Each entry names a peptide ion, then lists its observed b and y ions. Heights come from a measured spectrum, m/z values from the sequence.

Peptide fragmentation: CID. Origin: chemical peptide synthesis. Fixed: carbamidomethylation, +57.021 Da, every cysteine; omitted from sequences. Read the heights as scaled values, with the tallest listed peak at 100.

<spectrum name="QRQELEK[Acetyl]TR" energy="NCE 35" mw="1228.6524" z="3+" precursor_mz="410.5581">
<masses>175.119 223.640 271.638 276.167 285.167 288.161 328.180 344.703 392.701 413.226 446.272 473.254 477.754 528.278 542.268 551.304 575.315 655.352 688.399 784.395</masses>
<heights>6 5 13 31 5 14 45 17 41 1 70 5 12 4 27 5 100 8 11 5</heights>
<label>"y1" "y3(2+)" "b4(2+)" "y2" "b2" "y4(2+)" "b5(2+)" "y5(2+)" "b6(2+)" "b3" "y3" "y7(2+)" "b7(2+)" "b8(2+)" "b4" "y8(2+)" "y4" "b5" "y5" "b6"</label>
</spectrum>

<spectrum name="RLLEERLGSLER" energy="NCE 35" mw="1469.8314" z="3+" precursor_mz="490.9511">
<masses>175.119 252.642 270.192 304.162 383.277 399.235 415.746 417.246 455.777 480.267 484.288 504.278 512.319 527.804 544.788 561.299 584.346 601.330 641.362 648.867 657.872 674.383</masses>
<heights>11 1 2 1 7 11 30 4 2 100 8 4 58 4 3 16 14 8 11 66 17 12</heights>
<label>"y1" "y4(2+)" "b2" "y2" "b3" "b6(2+)" "y7(2+)" "y3" "b7(2+)" "y8(2+)" "b8(2+)" "y4" "b4" "b9(2+)" "y9(2+)" "y5" "b10(2+)" "y10(2+)" "b5" "b11(2+)" "y11(2+)" "y6"</label>
</spectrum>

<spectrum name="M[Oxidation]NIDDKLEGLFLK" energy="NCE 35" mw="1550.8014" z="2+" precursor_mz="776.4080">
<masses>260.197 262.086 375.170 407.265 490.197 531.813 573.279 577.371 589.327 605.224 645.869 646.813 703.355 706.413 733.319 819.497 846.403 947.592 975.445 1032.467 1062.619 1145.551 1177.646 1290.730 1292.619 1405.703</masses>
<heights>12 25 44 38 25 6 12 75 6 44 25 12 12 50 12 62 19 88 38 12 62 38 100 25 25 25</heights>
<label>"y2" "b2" "b3" "y3" "b4" "y9(2+)" "b10(2+)" "y5" "y10(2+)" "b5" "y11(2+)" "b11(2+)" "b12(2+)" "y6" "b6" "y7" "b7" "y8" "b8" "b9" "y9" "b10" "y10" "y11" "b11" "b12"</label>
</spectrum>

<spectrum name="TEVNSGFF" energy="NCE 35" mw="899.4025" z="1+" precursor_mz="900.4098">
<masses>313.155 330.166 370.176 444.209 457.208 531.241 571.251 588.262 670.320 735.331</masses>
<heights>1 5 2 13 5 13 35 24 32 100</heights>
<label>"y2" "b3" "y3" "b4" "y4" "b5" "y5" "b6" "y6" "b7"</label>
</spectrum>

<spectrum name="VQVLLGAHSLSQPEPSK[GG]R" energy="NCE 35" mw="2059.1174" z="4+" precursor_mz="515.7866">
<masses>175.119 201.119 228.134 244.133 276.484 301.174 327.203 365.696 409.748 414.222 414.886 417.257 440.287 453.264 460.572 478.251 484.251 503.259 504.289 509.806 521.767 540.953 553.371 578.309 578.648 601.342 610.392 611.671 617.351 621.826 629.343 654.357 665.878 681.429 690.355 730.384 754.384 810.926 827.437 1018.604 1233.695</masses>
<heights>1 3 11 1 7 30 3 2 1 22 14 4 3 3 2 21 2 7 26 14 1 2 12 3 21 100 5 78 55 9 3 4 3 8 2 9 1 3 5 1 2</heights>
<label>"y1" "y4(3+)" "b2" "y5(3+)" "y6(3+)" "y4(2+)" "b3" "y5(2+)" "b8(2+)" "y6(2+)" "y10(3+)" "y2" "b4" "b9(2+)" "y11(3+)" "y7(2+)" "y12(3+)" "y13(3+)" "y3" "b10(2+)" "y8(2+)" "y14(3+)" "b5" "y9(2+)" "y15(3+)" "y4" "b6" "y16(3+)" "b12(2+)" "y10(2+)" "b17(3+)" "y17(3+)" "b13(2+)" "b7" "y11(2+)" "y5" "y13(2+)" "y14(2+)" "y6" "b10" "b12"</label>
</spectrum>

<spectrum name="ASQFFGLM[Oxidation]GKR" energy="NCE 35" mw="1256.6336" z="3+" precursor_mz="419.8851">
<masses>159.076 254.139 287.135 339.192 412.726 434.203 486.260 542.268 550.289 581.272 593.805</masses>
<heights>7 2 2 12 22 3 55 11 100 2 11</heights>
<label>"b2" "y4(2+)" "b3" "y6(2+)" "y7(2+)" "b4" "y8(2+)" "b10(2+)" "y9(2+)" "b5" "y10(2+)"</label>
</spectrum>

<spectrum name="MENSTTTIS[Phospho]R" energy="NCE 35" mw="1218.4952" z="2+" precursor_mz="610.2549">
<masses>175.119 261.090 329.152 342.117 375.133 423.192 455.201 462.165 480.213 544.735 556.249 563.213 657.297 664.261 758.344 765.308 845.376 878.392 959.419 1045.391 1088.462</masses>
<heights>4 61 2 39 33 4 13 33 16 44 61 51 75 18 50 7 38 13 100 3 5</heights>
<label>"y1" "b2" "y5(2+)" "y2" "b3" "y7(2+)" "y3" "b4" "y8(2+)" "y9(2+)" "y4" "b5" "y5" "b6" "y6" "b7" "y7" "b8" "y8" "b9" "y9"</label>
</spectrum>

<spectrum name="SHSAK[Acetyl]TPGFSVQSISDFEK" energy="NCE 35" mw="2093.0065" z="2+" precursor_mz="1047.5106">
<masses>312.130 383.167 423.224 538.251 553.273 571.285 625.283 643.817 654.321 678.831 738.367 751.373 771.378 808.395 825.399 836.402 856.430 891.949 909.936 935.465 953.457 955.463 974.458 1003.995 1139.558 1141.564 1269.622 1286.626 1343.648 1356.654 1440.701 1469.738 1541.748 1556.770 1671.797 1711.854 1782.891 1818.866 1869.923</masses>
<heights>2 1 7 3 16 1 14 1 31 1 3 1 2 2 13 2 2 1 2 8 6 10 4 8 15 6 8 3 9 2 100 11 31 2 6 7 8 2 9</heights>
<label>"b3" "b4" "y3" "y4" "b5" "b11(2+)" "y5" "y11(2+)" "b6" "b13(2+)" "y6" "b7" "y14(2+)" "b8" "y7" "b16(2+)" "y15(2+)" "y16(2+)" "b17(2+)" "y17(2+)" "y8" "b9" "b18(2+)" "y18(2+)" "y10" "b11" "b12" "y11" "y12" "b13" "y13" "b14" "y14" "b15" "b16" "y15" "y16" "b17" "y17"</label>
</spectrum>